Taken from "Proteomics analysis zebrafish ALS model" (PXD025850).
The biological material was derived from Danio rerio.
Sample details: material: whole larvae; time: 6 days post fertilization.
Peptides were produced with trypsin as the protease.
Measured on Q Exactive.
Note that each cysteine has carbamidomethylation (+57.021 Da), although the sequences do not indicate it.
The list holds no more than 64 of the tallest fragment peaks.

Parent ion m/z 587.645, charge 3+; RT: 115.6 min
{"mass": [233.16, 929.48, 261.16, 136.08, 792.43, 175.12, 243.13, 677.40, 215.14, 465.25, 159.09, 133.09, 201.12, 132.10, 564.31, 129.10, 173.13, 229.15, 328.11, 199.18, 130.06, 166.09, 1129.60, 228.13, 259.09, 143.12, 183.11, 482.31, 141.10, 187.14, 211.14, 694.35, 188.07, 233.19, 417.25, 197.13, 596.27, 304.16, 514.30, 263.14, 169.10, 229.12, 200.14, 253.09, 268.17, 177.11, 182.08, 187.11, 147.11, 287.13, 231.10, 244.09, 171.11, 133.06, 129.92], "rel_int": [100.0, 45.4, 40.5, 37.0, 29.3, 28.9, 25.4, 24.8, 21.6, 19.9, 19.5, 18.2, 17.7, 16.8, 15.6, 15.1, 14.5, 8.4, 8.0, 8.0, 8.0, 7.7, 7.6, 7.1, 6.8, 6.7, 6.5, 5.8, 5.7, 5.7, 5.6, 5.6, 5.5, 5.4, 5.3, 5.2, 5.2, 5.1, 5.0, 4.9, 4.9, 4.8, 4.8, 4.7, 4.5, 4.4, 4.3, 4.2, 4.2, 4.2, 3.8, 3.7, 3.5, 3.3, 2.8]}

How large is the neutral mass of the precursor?
Subtract 1.00728 from the m/z and multiply the result by 3: 1759.913 Da.

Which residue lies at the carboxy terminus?
R (arginine).

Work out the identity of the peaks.
* 175.12 = y1
* 304.16 = y2
* 417.25 = y3
* 564.31 = y4
* 677.40 = y5
* 792.43 = y6
* 929.48 = y7
* 465.25 = y7^2+
* 1129.60 = y9
* 694.35 = y11^2+
* 261.16 = b2
* 287.13 = y2-NH3
* 233.16 = a2
* 173.13 = int. SI-CO
* 183.11 = int. SI-H2O
* 201.12 = int. SI
* 215.14 = int. IE-CO
* 229.12 = int. DI
* 231.10 = int. EE-CO
* 243.13 = int. IE
* 253.09 = int. HD
* 259.09 = int. EE

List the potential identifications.
  LFIEESIHDIFLER, probability 99%

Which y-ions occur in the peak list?
y1, y2, y3, y4, y5, y6, y7, y9 and y11.

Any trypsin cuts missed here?
None were missed.

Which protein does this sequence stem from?
10-formyltetrahydrofolate dehydrogenase (aldh1l1, E3NZ06), residues 714 to 727.

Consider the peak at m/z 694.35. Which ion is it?
That's y11^2+ at m/z 694.35, in other words the last 11 residues (EESIHDIFLER), charge 2+.